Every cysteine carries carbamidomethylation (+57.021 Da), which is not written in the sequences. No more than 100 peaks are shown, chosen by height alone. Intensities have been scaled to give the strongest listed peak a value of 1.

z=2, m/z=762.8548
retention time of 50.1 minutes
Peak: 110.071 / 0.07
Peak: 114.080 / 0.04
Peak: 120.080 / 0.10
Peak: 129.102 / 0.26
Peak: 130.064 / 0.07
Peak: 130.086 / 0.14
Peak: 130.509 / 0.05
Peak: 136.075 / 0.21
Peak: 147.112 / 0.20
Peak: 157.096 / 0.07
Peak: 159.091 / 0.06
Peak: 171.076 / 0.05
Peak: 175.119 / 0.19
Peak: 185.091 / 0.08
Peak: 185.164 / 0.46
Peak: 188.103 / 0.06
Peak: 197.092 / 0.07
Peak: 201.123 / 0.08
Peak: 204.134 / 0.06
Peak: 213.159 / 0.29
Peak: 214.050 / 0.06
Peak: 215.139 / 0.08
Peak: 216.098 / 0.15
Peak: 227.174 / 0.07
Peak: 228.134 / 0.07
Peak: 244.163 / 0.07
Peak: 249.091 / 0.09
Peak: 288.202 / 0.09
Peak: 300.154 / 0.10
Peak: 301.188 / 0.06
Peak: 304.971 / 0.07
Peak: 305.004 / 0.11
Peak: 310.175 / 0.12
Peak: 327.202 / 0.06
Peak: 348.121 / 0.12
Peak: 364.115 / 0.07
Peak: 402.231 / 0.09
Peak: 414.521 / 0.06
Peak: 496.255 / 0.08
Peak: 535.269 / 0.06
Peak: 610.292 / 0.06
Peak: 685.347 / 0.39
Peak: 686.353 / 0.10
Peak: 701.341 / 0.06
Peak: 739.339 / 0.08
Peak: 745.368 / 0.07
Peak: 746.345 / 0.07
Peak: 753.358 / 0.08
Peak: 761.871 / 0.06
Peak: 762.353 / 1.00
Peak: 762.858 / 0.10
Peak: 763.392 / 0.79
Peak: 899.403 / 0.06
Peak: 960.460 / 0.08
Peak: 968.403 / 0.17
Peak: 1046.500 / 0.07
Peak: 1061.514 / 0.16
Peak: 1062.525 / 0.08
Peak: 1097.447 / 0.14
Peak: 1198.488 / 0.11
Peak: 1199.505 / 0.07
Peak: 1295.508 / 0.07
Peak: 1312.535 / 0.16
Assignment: VLNTENDENWYK (0.99)
Formula: C67H97N17O24
Mass error: +3.8 ppm
Share of listed intensity explained: 32%
Cleavages seen: 9 of 11
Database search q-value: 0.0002
Interpreted peaks: 147.11 [y1 +K] | 310.18 [y2 +Y] | 496.26 [y3 +W] | 610.29 [y4 +N] | 739.34 [y5 +E] | 968.40 [y7 +ND] | 1097.45 [y8 +E] | 1198.49 [y9 +T] | 1312.54 [y10 +N] | 213.16 [b2 +VL] | 327.20 [b3 +N] | 129.10 [y1-H2O] | 130.09 [y1-NH3] | 1295.51 [y10-NH3] | 185.16 [a2] | 136.08 [imm(Y)] | 159.09 [imm(W)]

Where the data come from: Protease used: trypsin. Acquisition details: instrument Q Exactive HF-X, fragmentation HCD.